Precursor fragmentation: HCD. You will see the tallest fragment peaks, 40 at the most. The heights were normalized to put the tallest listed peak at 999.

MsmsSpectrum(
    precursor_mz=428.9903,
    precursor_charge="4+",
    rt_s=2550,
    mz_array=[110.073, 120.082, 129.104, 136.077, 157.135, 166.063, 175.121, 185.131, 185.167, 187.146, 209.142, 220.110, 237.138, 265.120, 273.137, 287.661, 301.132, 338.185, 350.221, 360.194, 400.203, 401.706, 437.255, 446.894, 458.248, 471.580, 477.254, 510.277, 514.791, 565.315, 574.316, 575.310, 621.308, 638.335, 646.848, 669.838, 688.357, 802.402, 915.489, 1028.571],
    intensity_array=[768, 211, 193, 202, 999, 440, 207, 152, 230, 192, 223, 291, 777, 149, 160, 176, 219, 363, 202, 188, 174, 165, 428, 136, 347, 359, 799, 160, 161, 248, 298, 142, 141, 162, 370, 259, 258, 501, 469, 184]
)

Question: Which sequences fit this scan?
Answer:
#1 AIVHYTILNNHVYR, 99%

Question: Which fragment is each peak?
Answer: 157.14 = a2 | 477.25 = y11+++ | 237.14 = int VH | 110.07 = imm(H) | 802.40 = y6 | 915.49 = y7 | 437.26 = y3 | 646.85 = y10++ | 338.19 = y2 | 458.25 = y7++ | 574.32 = y4 | 688.36 = y5 | 565.32 = y9++ | 209.14 = int VH-CO | 301.13 = int HY | 175.12 = y1 | 350.22 = int IVH | 136.08 = imm(Y) | 1028.57 = y8 | 287.66 = y4++ | 400.20 = int VHY | 401.71 = y6++ | 638.34 = y10-NH3++ | 514.79 = y8++ | 510.28 = y12+++ | 273.14 = int HY-CO | 185.13 = b2 | 265.12 = int YT

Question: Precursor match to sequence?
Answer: We calculate m/z 428.9862, so the error is +9.5 ppm.

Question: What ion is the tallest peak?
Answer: The ion at m/z 157.135 is a2, corresponding to the first 2 residues (AI), charge 1+, minus CO.

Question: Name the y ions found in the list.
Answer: y1, y2, y3, y4, y5, y6, y7, y8, y9, y10, y11 and y12.